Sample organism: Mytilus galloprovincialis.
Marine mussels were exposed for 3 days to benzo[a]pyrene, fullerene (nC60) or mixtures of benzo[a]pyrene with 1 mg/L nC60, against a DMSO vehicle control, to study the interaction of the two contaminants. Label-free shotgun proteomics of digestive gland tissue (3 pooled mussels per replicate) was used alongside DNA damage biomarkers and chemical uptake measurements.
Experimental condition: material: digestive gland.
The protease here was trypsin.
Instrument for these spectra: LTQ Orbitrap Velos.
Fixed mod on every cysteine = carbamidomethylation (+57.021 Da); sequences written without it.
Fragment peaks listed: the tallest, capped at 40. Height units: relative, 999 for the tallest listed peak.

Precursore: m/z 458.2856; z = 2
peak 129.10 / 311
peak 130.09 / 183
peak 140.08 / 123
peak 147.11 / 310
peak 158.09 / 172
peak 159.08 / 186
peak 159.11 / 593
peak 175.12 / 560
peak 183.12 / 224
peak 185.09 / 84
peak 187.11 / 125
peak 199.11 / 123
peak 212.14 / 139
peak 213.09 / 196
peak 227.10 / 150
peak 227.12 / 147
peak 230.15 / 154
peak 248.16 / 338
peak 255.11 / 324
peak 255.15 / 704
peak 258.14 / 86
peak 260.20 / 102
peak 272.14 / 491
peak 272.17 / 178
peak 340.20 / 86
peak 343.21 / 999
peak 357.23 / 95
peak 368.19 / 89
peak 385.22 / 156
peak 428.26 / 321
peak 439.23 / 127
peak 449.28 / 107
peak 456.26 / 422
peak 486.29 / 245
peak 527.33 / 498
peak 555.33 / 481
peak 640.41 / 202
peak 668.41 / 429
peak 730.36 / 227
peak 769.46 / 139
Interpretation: RDIAVLTK
How sure: almost certain
Mods: none
Elemental formula: C40H74N12O12
Bonds covered: 6 of 7
From protein: Calponin-homology (CH) domain-containing protein (MGAL_10B092334B, A0A8B6CEG0)
Protein's organism: Mytilus galloprovincialis
Neutral mass: 914.557 Da
Order not shown by the fragments: R1-D2
Labelled peaks: 129.10 = y1-H2O+, 130.09 = y1-NH3+, 147.11 = y1+, 230.15 = y2-H2O+, 248.16 = y2+, 255.11 = b2-NH3+, 272.14 = b2+, 357.23 = a3+, 368.19 = b3-NH3+, 385.22 = b3+, 428.26 = a4+, 439.23 = b4-NH3+, 449.28 = p-H2O++, 456.26 = b4+, 527.33 = a5+, 555.33 = b5+, 640.41 = a6+, 668.41 = b6+, 769.46 = b7+